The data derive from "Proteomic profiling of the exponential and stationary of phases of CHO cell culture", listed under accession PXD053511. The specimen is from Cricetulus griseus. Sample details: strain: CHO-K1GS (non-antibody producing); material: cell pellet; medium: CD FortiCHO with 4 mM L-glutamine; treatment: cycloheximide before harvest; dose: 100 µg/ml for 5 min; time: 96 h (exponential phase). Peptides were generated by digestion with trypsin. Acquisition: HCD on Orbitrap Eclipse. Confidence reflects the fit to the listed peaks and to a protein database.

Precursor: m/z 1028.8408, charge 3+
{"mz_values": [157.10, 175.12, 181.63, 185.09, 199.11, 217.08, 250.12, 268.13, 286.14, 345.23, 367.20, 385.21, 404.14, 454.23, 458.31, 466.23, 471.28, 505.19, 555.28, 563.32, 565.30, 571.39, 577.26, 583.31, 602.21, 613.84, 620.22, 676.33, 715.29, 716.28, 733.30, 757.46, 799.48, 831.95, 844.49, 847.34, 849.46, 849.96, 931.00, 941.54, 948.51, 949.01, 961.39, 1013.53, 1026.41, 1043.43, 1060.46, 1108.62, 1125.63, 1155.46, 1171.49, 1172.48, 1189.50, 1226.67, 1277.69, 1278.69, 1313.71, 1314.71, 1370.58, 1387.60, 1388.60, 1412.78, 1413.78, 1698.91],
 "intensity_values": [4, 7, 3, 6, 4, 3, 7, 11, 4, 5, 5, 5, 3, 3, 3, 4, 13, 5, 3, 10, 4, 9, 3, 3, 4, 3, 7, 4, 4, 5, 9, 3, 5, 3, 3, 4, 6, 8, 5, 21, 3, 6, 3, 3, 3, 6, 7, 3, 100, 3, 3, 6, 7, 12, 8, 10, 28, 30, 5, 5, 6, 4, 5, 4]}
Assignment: DTSNSDINGGVEPTPSTVSTPSPSADLLGLR
Assignment confidence: high
Monoisotopic mass: 3083.4895 Da | Mass error: +3.6 ppm | Share of listed intensity explained: 84% | Cleavages seen: 20 of 30 | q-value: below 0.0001 | Observed mass: 3083.501 Da
Peak assignments: 1125.63 y11, 1314.71 y13 M+1, 1313.71 y13, 941.54 y9, 471.28 y9^2+, 1226.67 y12, 268.13 GVE-H2O internal, 563.32 y11^2+, 733.30 b7, 571.39 y5, 849.96 y17^2+ M+1, 620.22 b6, 1189.50 b12, 175.12 y1, 1060.46 b11, 185.09 PS internal, 849.46 y17^2+, 1388.60 b14 M+1, 1043.43 b11-NH3, 1172.48 b12-NH3, 949.01 y19^2+ M+1, 345.23 y3, 385.21 PSTV internal, 1413.78 y14 M+1, 505.19 b5, 716.28 b7-NH3, 1370.58 b14-NH3, 1387.60 b14, 157.10 GV internal, 286.14 GVE internal, 602.21 b6-H2O, 715.29 b7-H2O, 199.11 PT internal, 1412.78 y14, 847.34 b8, 948.51 y19^2+, 961.39 b10, 757.46 y7, 1171.49 b12-H2O, 613.84 y12^2+, 583.31 PTPSTV internal, 458.31 y4, 217.08 b2, 844.49 y8, 404.14 SNSD internal